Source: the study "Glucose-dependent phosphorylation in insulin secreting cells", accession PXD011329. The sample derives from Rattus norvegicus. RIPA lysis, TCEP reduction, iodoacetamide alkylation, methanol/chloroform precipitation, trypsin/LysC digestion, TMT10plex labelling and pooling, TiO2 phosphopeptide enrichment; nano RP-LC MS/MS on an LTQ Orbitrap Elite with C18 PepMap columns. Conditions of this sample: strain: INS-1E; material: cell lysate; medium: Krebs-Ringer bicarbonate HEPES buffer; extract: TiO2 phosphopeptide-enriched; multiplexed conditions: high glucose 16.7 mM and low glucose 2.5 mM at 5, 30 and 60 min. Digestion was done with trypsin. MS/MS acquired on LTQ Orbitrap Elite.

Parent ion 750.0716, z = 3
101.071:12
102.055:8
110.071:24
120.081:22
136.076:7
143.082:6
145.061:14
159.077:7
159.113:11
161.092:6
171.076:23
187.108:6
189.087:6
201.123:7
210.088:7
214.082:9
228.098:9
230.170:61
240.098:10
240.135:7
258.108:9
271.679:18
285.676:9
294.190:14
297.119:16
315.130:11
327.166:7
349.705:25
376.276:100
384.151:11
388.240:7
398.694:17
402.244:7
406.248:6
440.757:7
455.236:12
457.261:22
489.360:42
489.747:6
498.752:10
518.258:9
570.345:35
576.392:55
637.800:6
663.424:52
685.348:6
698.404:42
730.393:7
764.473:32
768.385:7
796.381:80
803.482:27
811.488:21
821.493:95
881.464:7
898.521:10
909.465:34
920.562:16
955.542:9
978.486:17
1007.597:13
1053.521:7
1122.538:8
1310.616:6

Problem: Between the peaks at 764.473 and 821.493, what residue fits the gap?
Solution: A gap of 57.020 fits glycine (G), residue mass 57.021.

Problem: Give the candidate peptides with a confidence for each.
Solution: [TMT6plex]-TGS[Phospho]LQLSGSTSVGTSSLK[TMT6plex]
Confidence: near certain

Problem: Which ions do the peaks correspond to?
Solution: 101.07 imm Q, 145.06 int(SG), 159.08 int(GT), 159.11 int(SV-CO), 161.09 int(ST-CO), 171.08 int(ST-H2O), 187.11 int(SV), 189.09 int(ST), 201.12 int(LS), 230.17 tag ion, 376.28 y1, 388.24 b2, 402.24 y6-H2O++, 457.26 b3-H3PO4, 489.36 y2, 570.35 b4-H3PO4, 576.39 y3, 663.42 y4, 698.40 b5-H3PO4, 764.47 y5, 768.39 a5, 796.38 b5, 803.48 y6-H2O, 811.49 b6-H3PO4, 821.49 y6, 881.46 a6, 898.52 b7-H3PO4, 909.47 b6, 920.56 y7, 955.54 b8-H3PO4, 978.49 b7-H2O, 1007.60 y8, 1053.52 b8, 1122.54 b9-H2O, 1310.62 b11-H2O

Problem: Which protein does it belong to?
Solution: Cordon-bleu WH2 repeat protein-like 1 (Cobll1, A0ABK0LX00), residues 411 to 428 (shared; other genes: 1).

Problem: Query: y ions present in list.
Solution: y1, y2, y3, y4, y5, y6, y7 and y8.

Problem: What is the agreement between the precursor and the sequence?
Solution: The m/z calculates to 750.0661, so the error is +7.3 ppm.